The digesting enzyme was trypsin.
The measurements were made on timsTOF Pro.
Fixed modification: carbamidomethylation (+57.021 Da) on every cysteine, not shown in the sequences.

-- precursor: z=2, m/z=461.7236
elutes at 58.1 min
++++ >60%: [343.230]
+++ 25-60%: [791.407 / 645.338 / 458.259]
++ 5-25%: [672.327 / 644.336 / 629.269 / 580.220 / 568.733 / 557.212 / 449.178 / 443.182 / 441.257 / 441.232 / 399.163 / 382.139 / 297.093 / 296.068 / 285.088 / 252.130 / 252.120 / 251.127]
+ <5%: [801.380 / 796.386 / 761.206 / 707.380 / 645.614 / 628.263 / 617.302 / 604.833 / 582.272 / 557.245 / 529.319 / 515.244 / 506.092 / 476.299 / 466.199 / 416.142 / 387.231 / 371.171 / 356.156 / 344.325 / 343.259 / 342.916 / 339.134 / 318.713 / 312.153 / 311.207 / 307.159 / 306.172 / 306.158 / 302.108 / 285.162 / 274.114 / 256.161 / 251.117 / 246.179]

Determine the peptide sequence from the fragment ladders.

Precursor m/z 461.7236, charge 2+, neutral mass 921.433 Da.

The y-ion series, read from the C-terminus, with a start of 19.018 (water plus a proton):
y2 246.179: +227.161 = a gap that could be K + V
y3 343.230: +97.051 = P
y4 458.259: +115.029 = D
y5 644.336: +186.077 = W
y6 791.407: +147.071 = F
Last y ion to MH+: 131.03 = M

Result: MFWDP{227.161}, incomplete where a mass is shown.

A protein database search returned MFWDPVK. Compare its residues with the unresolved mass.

- VK: calculated 227.163, observed 227.161
Total: 921.442 Da calculated, 921.433 Da from the precursor.

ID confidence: very high
Ion assignments:
| m/z | ion |
|---|---|
| 343.230 | y3+ |
| 791.407 | y6+ |
| 458.259 | y4+ |
| 644.336 | y5+ |
| 449.178 | FWD internal |
| 441.232 | y4-NH3+ |
| 399.163 | WDP internal |
| 580.220 | b4+ |
| 312.153 | DPV internal |
| 251.117 | a2+ |
| 246.179 | y2+ |